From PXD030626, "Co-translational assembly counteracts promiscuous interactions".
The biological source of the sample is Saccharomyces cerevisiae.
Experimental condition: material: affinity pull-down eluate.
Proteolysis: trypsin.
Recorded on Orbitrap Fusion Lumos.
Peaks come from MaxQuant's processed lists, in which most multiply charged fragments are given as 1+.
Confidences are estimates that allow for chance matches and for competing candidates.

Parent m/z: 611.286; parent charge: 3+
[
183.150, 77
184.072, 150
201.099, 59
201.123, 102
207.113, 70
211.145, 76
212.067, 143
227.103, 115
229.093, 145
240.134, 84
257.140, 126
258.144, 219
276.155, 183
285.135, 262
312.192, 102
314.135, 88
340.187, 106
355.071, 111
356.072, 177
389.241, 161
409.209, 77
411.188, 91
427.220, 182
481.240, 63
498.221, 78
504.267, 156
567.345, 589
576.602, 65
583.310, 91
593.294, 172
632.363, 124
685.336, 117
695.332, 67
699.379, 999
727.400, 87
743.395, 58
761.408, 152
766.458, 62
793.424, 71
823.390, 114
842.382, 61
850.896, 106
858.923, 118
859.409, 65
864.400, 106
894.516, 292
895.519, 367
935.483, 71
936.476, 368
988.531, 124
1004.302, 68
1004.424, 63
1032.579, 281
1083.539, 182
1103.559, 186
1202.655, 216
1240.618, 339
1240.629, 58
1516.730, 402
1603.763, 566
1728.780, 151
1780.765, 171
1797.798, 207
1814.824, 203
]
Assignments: 1603.763 -> y13 | 1516.730 -> y12 | 1240.618 -> y10 | 258.144 -> y2-H2O | 1103.559 -> y9 | 276.155 -> y2 | 389.241 -> y3 | 504.267 -> y4 | 761.408 -> y6 | 229.093 -> b2 | 212.067 -> b2-NH3 | 632.363 -> y5 | 988.531 -> y8 | 685.336 -> y11 2+ | 850.896 -> y14-NH3 2+ | 859.409 -> y14 2+ | 201.099 -> a2 | 743.395 -> y6-H2O
Ranking:
* NNSFEHDNLEKDIEK: 99%
Formula: C77H118N22O30; Calculated monoisotopic mass: 1830.8384 Da; Taxon: Saccharomyces cerevisiae; Residues the ladder does not order: N8-L9, E14-K15